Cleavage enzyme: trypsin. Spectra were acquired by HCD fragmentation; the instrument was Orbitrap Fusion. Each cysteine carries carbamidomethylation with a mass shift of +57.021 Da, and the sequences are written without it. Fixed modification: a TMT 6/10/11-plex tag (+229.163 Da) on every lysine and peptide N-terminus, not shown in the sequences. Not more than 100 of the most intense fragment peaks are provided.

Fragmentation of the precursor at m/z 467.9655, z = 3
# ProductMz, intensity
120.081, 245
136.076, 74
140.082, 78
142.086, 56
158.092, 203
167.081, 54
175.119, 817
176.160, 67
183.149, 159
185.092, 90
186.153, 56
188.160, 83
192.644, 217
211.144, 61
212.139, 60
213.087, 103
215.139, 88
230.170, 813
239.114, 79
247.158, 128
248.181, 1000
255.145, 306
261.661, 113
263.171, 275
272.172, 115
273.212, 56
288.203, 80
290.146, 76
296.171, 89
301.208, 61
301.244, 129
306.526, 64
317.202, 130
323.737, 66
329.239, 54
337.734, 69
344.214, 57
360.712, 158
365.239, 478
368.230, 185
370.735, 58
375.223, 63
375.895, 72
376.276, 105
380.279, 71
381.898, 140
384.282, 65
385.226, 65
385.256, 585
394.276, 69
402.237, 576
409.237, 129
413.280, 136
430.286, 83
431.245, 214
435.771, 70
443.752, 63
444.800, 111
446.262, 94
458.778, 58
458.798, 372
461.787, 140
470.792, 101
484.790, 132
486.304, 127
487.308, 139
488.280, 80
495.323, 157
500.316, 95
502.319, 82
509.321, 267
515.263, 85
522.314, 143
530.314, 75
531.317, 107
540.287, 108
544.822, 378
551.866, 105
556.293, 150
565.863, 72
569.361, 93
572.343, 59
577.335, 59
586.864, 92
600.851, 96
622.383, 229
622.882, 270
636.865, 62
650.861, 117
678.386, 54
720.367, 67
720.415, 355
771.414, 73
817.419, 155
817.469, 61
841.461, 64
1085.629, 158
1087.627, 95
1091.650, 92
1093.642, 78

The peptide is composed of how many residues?
Peptide length = 8 residues.

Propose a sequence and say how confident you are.
SKLETLPR
ID confidence: almost certain, 99%

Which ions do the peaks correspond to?
175.12 y1+ | 272.17 y2+ | 385.26 y3+ | 486.30 y4+ | 317.20 b1+ | 337.73 b2++ | 394.28 b3++ | 458.80 b4++ | 509.32 b5++ | 565.86 b6++ | 158.09 y1-NH3+ | 255.15 y2-NH3+ | 368.23 y3-NH3+ | 500.32 b5-H2O++ | 230.17 tag ion

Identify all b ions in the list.
b1, b2, b3, b4, b5 and b6.

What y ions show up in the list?
y1, y2, y3 and y4.

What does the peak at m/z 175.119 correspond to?
The signal at m/z 175.119 corresponds to y1+, namely the last residue (R), charge 1+.

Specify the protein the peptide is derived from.
GRIP and coiled-coil domain-containing protein 2 (Gcc2, D3ZZL9), residues 19 to 26.